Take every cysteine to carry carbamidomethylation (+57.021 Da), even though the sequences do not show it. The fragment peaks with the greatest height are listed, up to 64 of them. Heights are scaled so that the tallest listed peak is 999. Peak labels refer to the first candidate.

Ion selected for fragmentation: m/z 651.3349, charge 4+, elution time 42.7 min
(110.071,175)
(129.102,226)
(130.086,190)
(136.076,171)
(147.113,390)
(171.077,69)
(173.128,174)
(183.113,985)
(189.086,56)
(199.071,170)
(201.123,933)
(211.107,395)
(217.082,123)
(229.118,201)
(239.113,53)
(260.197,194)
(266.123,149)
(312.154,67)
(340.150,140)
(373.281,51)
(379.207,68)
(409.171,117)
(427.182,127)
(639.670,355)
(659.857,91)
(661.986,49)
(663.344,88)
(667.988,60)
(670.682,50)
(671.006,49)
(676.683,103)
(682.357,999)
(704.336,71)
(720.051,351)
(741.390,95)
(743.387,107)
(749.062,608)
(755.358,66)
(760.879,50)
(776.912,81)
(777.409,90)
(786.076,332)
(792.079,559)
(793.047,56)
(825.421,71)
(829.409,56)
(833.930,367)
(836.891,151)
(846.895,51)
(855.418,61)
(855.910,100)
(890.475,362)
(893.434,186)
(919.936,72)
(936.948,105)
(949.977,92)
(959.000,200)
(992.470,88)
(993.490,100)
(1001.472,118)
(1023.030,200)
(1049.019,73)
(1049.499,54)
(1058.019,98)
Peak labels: 147.113 (y1); 260.197 (y2); 373.281 (y3); 659.857 (y11^2+); 741.390 (y12^2+); 776.912 (y13^2+); 833.930 (y14^2+); 890.475 (y15^2+); 959.000 (y16^2+); 639.670 (y16^3+); 663.344 (y17^3+); 1023.030 (y18^2+); 682.357 (y18^3+); 720.051 (y19^3+); 749.062 (y20^3+); 792.079 (y21^3+); 229.118 (b2); 129.102 (y1-H2O); 130.086 (y1-NH3); 825.421 (y14-NH3^2+); 211.107 (b2-H2O); 340.150 (b3-H2O); 427.182 (b4-H2O); 201.123 (a2); 171.077 (int ST-H2O); 189.086 (int ST); 199.071 (int ES-H2O); 217.082 (int ES); 239.113 (int HT); 266.123 (int GAH); 379.207 (int IGAH); 110.071 (imm H); 136.076 (imm Y); 777.409 (y13^2+ M+1)
Possible sequences:
#1 EVESIGAHLNAYSTREHTAYLIK, probability 99%
Modifications: none
Formula: C115H180N32O37
Calculated monoisotopic mass: 2601.3187 Da
Precursor mass error: -3.2 ppm
From protein: Cytochrome b-c1 complex subunit 1, mitochondrial (Uqcrc1, Q9CZ13)
Organism: Mus musculus

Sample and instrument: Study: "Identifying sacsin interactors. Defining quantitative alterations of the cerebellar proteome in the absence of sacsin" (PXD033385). Species in the dataset: Homo sapiens and Mus musculus. Sample details: strain: C57BL/6; material: cerebellum; genotype: wild type; extract: whole tissue lysate (8 M urea); method: Orbitrap Exploris 480. The protease used was trypsin. Dissociation method: HCD.